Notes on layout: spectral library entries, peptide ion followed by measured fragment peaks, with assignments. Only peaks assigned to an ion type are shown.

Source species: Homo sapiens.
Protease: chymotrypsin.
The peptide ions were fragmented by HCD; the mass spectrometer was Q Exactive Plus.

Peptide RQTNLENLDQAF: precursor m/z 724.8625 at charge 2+
101.07 21 Imm-Q
102.06 18 Imm-E
120.08 59 Imm-F
166.09 52 y1
200.14 14 internal-NL-CO
228.13 17 internal-NL
237.12 19 y2
244.09 44 internal-EN
347.17 17 y3-H2O
357.18 18 internal-NLE
485.26 19 b8^2
576.26 100 y5-NH3
613.34 37 b5
642.32 35 b11^2
742.38 45 b6
856.42 70 b7
941.51 19 a8
969.51 36 b8
1084.54 77 b9
Conf.: confident

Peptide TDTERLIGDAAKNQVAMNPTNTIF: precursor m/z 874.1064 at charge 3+
120.08 16 Imm-F
166.09 16 y1
171.11 13 internal-IG
187.14 20 internal-TI-CO
198.09 20 internal-TN-H2O
199.11 10 internal-PT
215.14 13 internal-TI
216.10 31 internal-TN
243.11 12 internal-NQ
279.17 21 y2
295.14 18 internal-NPT-H2O
313.15 23 internal-NPT
414.20 26 internal-PTNT
692.36 15 y6
716.36 11 b6
757.38 19 b14^2
798.40 12 b15-NH3^2
806.92 23 b15^2
829.44 48 b7
842.43 22 b16^2
907.95 28 b17^2
956.47 20 b18-NH3^2
964.98 100 b18^2
1001.49 35 b9
1055.02 10 b20-H2O^2
1055.52 17 b20-H2O^2 iso1
1064.03 23 b20^2
1072.52 21 b10
1121.05 15 b21^2
1143.56 42 b11
1162.57 40 b22-H2O^2
1171.57 14 b22^2
Conf.: confident

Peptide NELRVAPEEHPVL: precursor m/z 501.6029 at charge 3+
102.06 29 Imm-E
110.07 65 Imm-H
132.10 49 y1
169.13 47 internal-PV-CO
197.13 59 internal-PV
216.10 48 a2
226.08 21 b2-H2O
244.09 23 b2
257.14 20 b4^2
267.11 18 internal-EH
328.22 65 y3
410.71 62 y7^2
440.30 18 internal-LRVA
493.20 73 internal-PEEH
496.25 26 b4-NH3
513.28 34 b4
564.81 23 y10-H2O^2
594.33 18 y5
595.32 24 b5-NH3
612.35 35 b5
630.36 55 y11^2
683.38 39 b6
689.32 20 internal-PEEHPV
694.88 18 y12^2
723.36 17 y6
820.42 100 y7
Conf.: confident

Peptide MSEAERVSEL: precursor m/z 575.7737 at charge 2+
102.06 31 Imm-E
104.05 100 Imm-M
132.10 25 y1
191.08 40 a2
219.08 41 b2
243.13 28 y2-H2O
330.11 15 b3-H2O
732.39 26 y6
803.43 58 y7
932.46 60 y8
1019.49 97 y9
Conf.: confident

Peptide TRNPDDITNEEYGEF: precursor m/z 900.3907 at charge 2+
102.06 27 Imm-E
120.08 28 Imm-F
136.08 100 Imm-Y
159.08 23 internal-GE-CO
166.09 50 y1
187.07 65 internal-GE
216.10 13 internal-TN
221.09 26 internal-YG
244.09 22 internal-NE
277.12 52 y2-H2O
350.13 49 internal-EYG
372.20 15 b3
515.21 27 y4
578.76 28 b10^2
584.28 23 b5
634.28 13 b11-H2O^2
634.77 24 b11-NH3^2
643.28 23 b11^2
699.31 66 b6
812.39 60 b7
913.43 48 b8
1027.47 24 b9
1156.52 36 b10
1257.57 17 a11
1285.57 100 b11
1420.62 15 a12
1448.61 31 b12
Conf.: confident